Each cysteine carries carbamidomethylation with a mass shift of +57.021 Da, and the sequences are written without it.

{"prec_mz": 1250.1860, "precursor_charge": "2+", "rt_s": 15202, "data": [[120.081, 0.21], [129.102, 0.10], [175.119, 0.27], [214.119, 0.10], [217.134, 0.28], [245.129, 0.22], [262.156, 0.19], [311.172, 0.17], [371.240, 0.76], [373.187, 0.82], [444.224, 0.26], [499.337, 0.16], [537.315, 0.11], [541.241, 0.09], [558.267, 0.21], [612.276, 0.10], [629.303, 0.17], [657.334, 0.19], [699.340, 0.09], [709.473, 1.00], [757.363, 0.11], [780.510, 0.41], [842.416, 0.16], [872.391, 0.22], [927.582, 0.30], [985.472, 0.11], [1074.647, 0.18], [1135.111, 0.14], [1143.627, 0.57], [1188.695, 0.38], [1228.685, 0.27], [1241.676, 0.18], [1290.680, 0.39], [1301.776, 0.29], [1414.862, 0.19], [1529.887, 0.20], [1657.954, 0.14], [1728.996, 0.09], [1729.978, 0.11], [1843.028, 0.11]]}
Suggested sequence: [Carbamyl]-GLPFQANAQDIINFFAPLKPVR, probability 0.99
Modified residues: carbamylation on the N-terminus
Chemical formula: C117H179N31O30
Calculated monoisotopic mass: 2498.3434 Da
Error: +5.6 ppm
Matched intensity: 81%
Backbone bonds with an ion: 16 of 21
Source protein: G-rich sequence factor 1 (GRSF1, Q12849)
Taxon: Homo sapiens
Explained peaks: 120.081 [imm(F)]; 175.119 [y(1)+]; 214.119 [b(2)+]; 217.134 [internal PF-CO]; 245.129 [internal PF]; 311.172 [b(3)+]; 371.240 [y(3)+]; 373.187 [internal PFQ]; 444.224 [internal PFQA]; 499.337 [y(4)+]; 558.267 [internal PFQAN]; 629.303 [internal PFQANA]; 657.334 [b(6)+]; 709.473 [y(6)+]; 780.510 [y(7)+]; 842.416 [b(8)+]; 927.582 [y(8)+]; 1074.647 [y(9)+]; 1135.111 [y(20)-NH3++]; 1143.627 [y(20)++]; 1188.695 [y(10)+]; 1241.676 [prec-NH3++]; 1301.776 [y(11)+]; 1414.862 [y(12)+]; 1529.887 [y(13)+]; 1657.954 [y(14)+]; 1728.996 [y(15)+]; 1843.028 [y(16)+]

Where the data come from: The analysed material came from Homo sapiens. The sample: material: cell line; strain: SNU119. The protein sample was treated with trypsin for digestion. Fragment ions were generated by HCD.